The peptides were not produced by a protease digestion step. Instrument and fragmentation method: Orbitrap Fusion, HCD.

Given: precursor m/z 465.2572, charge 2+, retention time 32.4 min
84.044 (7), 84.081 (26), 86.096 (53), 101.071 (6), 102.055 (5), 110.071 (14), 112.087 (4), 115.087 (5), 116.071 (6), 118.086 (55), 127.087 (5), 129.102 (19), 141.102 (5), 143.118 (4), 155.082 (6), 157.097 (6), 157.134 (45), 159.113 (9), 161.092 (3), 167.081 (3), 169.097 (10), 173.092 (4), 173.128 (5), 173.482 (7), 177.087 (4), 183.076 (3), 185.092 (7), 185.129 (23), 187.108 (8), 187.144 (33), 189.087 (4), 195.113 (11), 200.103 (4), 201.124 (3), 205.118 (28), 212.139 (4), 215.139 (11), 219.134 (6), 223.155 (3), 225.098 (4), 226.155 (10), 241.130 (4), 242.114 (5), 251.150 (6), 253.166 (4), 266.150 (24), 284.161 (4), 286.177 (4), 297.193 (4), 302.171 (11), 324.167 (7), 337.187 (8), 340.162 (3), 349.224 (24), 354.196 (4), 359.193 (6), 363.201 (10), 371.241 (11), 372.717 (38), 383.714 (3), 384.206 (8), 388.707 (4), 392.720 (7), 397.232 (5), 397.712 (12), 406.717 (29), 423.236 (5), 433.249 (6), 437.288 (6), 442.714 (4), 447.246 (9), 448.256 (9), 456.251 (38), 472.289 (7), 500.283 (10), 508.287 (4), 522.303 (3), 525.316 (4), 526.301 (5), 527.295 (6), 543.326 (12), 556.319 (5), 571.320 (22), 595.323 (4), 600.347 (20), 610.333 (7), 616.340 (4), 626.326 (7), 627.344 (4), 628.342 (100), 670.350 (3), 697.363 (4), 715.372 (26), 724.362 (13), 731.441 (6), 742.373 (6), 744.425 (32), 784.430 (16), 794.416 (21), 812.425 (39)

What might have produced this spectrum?
  TLREAGPSV, confident, 99%

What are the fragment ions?
628.342 b6, 118.086 y1, 86.096 immonium L/I, 812.425 b8, 456.251 p-H2O++, 187.144 a2, 406.717 b8++, 205.118 y2, 715.372 y7, 571.320 b5, 794.416 b8-H2O, 600.347 a6, 784.430 a8, 397.712 b8-H2O++, 543.326 a5, 371.241 b3, 215.139 b2, 302.171 y3, 363.201 b7++, 500.283 b4, 187.108 y2-H2O, 610.333 b6-H2O, 84.044 immonium E-H2O, 472.289 a4, 185.092 PS internal, 359.193 y4, 157.097 PS-CO internal, 155.082 GP internal, 102.055 immonium E, 242.114 GPS internal, 127.087 GP-CO internal, 354.196 b7-H2O++, 697.363 y7-H2O, 284.161 y3-H2O, 112.087 immonium R-NH3, 167.081 PS-H2O internal

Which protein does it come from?
Plakophilin-2 (PKP2, Q99959), residues 300 to 308.

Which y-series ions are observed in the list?
y1, y2, y3, y4 and y7.

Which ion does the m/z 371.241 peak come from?
The ion b3 gives the peak at m/z 371.241; it corresponds to the first 3 residues (TLR), charge 1+.

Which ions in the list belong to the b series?
b2, b3, b4, b5, b6, b7 and b8.